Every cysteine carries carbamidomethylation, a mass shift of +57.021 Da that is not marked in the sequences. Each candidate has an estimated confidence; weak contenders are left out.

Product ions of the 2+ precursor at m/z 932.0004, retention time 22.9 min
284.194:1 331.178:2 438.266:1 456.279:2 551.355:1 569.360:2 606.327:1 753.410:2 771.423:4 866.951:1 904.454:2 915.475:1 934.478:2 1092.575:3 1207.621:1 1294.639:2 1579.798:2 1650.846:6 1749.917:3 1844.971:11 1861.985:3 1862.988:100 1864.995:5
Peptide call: IVAATLSDPELFKEW(+15.99)K
Match probability: 70%
Next best: something else - 30%
Precursor neutral mass: 1861.986 Da
Fragment matches:
284.194: b3
331.178: y2-18
438.266: b5-18
456.279: b5
551.355: b6-18
569.360: b6
606.327: y4
753.410: b8-18
771.423: b8
866.951: y15-17^2+
1092.575: y8
1207.621: y9
1294.639: y10
1579.798: y13
1650.846: y14
1749.917: y15
1862.988: precursor

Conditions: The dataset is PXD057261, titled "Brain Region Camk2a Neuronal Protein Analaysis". Species: Mus musculus. Conditions of this sample: extract: BONCAT-labelled protein enrichment (DBCO beads). Proteolytic enzyme: trypsin. Which instrument? timsTOF Pro.